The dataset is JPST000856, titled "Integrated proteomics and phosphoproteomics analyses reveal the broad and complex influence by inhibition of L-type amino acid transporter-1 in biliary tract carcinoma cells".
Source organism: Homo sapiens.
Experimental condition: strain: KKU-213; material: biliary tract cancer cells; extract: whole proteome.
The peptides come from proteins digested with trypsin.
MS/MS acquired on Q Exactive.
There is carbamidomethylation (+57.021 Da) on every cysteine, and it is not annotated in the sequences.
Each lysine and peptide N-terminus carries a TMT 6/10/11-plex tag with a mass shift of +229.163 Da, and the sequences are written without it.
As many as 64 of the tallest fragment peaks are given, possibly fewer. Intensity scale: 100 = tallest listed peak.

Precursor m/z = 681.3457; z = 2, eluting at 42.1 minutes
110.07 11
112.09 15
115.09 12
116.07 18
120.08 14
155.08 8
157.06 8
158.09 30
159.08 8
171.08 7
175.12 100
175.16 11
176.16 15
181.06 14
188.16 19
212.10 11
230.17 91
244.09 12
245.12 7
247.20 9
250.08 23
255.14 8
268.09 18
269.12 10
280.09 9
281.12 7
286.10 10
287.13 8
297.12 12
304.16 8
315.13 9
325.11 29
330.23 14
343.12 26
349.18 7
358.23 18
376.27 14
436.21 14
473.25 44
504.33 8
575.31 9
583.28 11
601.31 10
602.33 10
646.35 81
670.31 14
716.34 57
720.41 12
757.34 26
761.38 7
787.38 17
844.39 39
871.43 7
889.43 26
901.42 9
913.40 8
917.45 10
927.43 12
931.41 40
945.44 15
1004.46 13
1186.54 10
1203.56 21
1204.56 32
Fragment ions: [(112.09, "imm(R-NH3)"), (158.09, "y1-NH3"), (159.08, "int GT"), (175.12, "y1"), (230.17, "cleaved tag"), (244.09, "int DQ"), (287.13, "y2-NH3"), (304.16, "y2"), (315.13, "int QDA"), (330.23, "a1"), (358.23, "b1"), (436.21, "y8-H2O++"), (473.25, "b2"), (575.31, "y5"), (601.31, "b3"), (646.35, "y6"), (716.34, "b4"), (761.38, "y7"), (787.38, "b5"), (871.43, "y8-H2O"), (889.43, "y8"), (917.45, "a7"), (927.43, "b7-H2O"), (945.44, "b7"), (1004.46, "y9")]
Best hit: QDQDAGTIER
Match confidence: confident, 99%
Lower-ranked matches: none found
Modified residues: only the fixed ones; Error: -1.3 ppm; Intensity explained: 52%; Cleavages seen: 8 of 9; Source protein: DNA-directed RNA polymerase, mitochondrial (POLRMT, O00411); Observed mass: 1360.677 Da; Stretches of unproven order: G6-T7